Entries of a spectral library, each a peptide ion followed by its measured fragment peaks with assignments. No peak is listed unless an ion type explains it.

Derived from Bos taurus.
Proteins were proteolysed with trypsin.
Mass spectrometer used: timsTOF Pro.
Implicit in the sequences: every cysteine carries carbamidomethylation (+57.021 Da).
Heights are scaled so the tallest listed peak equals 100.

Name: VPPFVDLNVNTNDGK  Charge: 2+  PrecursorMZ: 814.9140
```
- 459.223   3 <internal-PFVD>
- 512.320   5 <a_5>
- 534.255   4 <y_5>
- 540.324   16 <b_5>
- 648.295   7 <y_6>
- 655.353   3 <b_6>
- 716.855   17 <y_13 2+>
- 768.414   4 <b_7>
- 806.401   4 <precursor-NH3 2+>
- 1089.510   14 <y_10>
- 1432.699   28 <y_13>
- 1529.753   100 <y_14>
```
Conf.: 99%